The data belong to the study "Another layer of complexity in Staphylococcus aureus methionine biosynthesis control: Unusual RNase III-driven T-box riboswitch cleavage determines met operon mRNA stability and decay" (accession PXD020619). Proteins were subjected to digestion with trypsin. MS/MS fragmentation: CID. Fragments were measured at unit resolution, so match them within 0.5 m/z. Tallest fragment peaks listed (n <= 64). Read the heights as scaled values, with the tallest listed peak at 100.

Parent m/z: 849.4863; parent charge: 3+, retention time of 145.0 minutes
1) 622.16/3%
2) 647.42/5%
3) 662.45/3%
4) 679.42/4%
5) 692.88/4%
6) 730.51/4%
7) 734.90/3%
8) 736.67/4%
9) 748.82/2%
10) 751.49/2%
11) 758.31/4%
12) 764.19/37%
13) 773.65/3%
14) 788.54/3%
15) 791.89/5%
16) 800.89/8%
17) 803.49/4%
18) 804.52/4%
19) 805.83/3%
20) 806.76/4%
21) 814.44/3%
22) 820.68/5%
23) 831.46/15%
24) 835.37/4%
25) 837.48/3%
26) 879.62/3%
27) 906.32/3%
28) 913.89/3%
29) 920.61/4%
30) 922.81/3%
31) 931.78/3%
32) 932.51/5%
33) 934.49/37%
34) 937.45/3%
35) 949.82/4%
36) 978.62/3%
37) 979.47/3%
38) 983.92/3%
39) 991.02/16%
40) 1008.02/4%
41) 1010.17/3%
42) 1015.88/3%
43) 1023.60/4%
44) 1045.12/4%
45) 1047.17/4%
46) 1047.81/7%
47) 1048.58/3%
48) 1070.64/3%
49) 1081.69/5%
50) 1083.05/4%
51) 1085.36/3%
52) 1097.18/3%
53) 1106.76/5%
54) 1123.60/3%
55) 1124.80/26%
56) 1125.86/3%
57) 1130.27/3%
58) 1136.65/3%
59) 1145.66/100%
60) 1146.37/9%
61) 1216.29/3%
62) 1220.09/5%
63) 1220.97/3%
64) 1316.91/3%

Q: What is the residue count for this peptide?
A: It contains 24 residues.

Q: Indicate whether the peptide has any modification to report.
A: Yes. Modification list: a heavy SILAC label on K23 and a heavy SILAC label on K24.

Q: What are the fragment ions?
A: b7 (679.42) | y21 3+ (764.19) | y7 (831.46) | b9 (837.48) | y17 2+ (934.49) | y18 2+ (991.02) | y9 (1123.60) | y21 2+ (1145.66)

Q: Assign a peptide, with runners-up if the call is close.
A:
1. AGQPVLLGTVAVETSEYISNLLK(+8)K(+8) (confidence 99%)

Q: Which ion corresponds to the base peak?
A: mz=1145.66; ion=y21 2+; description=the last 21 residues (PVLLGTVAVETSEYISNLLKK), charge 2+

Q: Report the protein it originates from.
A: Protein translocase subunit SecA 1 (secA1, A6QF62), residues 434 to 457.